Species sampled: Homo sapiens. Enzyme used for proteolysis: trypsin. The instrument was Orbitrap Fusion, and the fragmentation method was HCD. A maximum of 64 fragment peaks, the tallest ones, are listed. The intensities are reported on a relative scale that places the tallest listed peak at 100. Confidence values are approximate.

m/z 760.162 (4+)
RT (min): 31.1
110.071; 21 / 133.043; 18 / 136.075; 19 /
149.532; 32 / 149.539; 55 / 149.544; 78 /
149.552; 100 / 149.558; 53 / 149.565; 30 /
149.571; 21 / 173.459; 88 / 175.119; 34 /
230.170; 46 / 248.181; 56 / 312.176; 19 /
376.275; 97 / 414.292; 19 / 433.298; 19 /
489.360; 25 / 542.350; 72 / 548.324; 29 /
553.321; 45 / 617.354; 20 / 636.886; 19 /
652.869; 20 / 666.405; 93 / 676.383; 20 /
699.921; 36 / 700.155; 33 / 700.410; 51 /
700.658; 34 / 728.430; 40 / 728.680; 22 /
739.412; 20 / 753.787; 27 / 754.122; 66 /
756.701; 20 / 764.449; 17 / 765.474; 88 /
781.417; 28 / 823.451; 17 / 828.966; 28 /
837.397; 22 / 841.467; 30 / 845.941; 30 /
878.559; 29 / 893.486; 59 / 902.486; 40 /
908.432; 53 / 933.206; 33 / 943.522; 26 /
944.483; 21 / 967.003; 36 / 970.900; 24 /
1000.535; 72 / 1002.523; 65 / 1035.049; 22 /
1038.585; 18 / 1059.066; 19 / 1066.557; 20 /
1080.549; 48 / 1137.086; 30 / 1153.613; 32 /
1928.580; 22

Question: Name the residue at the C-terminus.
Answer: Arginine, R.

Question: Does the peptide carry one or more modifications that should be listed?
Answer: Yes. To report: a TMT 6/10/11-plex tag on the N-terminus, a TMT 6/10/11-plex tag on K9 and carbamidomethylation on C15.

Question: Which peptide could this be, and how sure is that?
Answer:
#1 (+229.16)-LAQPDSLSK(+229.16)EEEVDC(+57.02)LVLQLHR | probable

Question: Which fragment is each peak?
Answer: 110.071 = imm(H), 133.043 = imm(C(cam)), 175.119 = y1, 230.170 = cleaved tag, 312.176 = y2, 414.292 = b2, 542.350 = b3, 553.321 = y4, 666.405 = y5, 699.921 = b9(2+), 764.449 = b10(2+), 765.474 = y6, 823.451 = b6-H2O, 828.966 = b11(2+), 841.467 = b6, 878.559 = y7, 893.486 = b12(2+), 1000.535 = b14(2+), 1038.585 = y8, 1080.549 = b15(2+), 1137.086 = b16(2+), 1153.613 = y9

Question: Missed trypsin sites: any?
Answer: Number missed: 1, directly after K9.

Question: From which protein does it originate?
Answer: MIF4G domain-containing protein (MIF4GD, A9UHW6), residues 136 to 157.

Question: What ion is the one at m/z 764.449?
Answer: Assignment for m/z 764.449: b10(2+), i.e. the first 10 residues (LAQPDSLSKE), charge 2+.